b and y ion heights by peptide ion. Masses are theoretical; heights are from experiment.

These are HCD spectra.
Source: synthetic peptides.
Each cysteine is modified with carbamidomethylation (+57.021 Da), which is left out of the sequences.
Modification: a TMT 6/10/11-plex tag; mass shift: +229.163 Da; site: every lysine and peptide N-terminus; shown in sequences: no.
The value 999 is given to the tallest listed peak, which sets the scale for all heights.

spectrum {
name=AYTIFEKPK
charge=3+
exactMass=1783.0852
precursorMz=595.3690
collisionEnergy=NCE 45
mass, relative abundance, annotation
301.207, 480, b1
376.276, 609, y1
415.797, 80, y3^2+
464.271, 270, b2
473.328, 999, y2
480.318, 40, y4^2+
553.852, 70, y5^2+
565.318, 450, b3
656.389, 20, b7^2+
678.402, 210, b4
825.471, 100, b5
830.586, 20, y3
954.513, 90, b6
959.629, 30, y4
1106.697, 30, y5
}

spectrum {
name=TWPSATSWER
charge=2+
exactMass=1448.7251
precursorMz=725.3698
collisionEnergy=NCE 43
mass, relative abundance, annotation
175.119, 869, y1
304.162, 90, y2
331.218, 999, b1
467.225, 10, y8^2+
490.241, 70, y3
517.297, 380, b2
577.273, 90, y4
678.321, 50, y5
701.382, 130, b4
749.358, 60, y6
772.419, 110, b5
836.390, 80, y7
873.467, 60, b6
933.442, 340, y8
960.499, 60, b7
1119.522, 110, y9
}

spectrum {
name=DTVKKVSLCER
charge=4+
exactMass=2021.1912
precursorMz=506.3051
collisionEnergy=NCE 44
mass, relative abundance, annotation
175.119, 999, y1
304.162, 110, y2
345.197, 470, b1
420.615, 130, b5^3+
446.245, 250, b2
451.789, 110, b4^2+
453.637, 110, b6^3+
464.192, 100, y3
482.648, 260, b7^3+
493.302, 20, y8^3+
520.343, 80, b8^3+
526.325, 20, y9^3+
545.313, 110, b3
560.008, 70, y10^3+
560.821, 50, y7^2+
573.686, 40, b9^3+
577.276, 90, y4
616.700, 100, b10^3+
664.308, 240, y5
679.952, 20, b6^2+
723.468, 20, b7^2+
739.450, 20, y8^2+
763.377, 150, y6
1120.635, 20, y7
}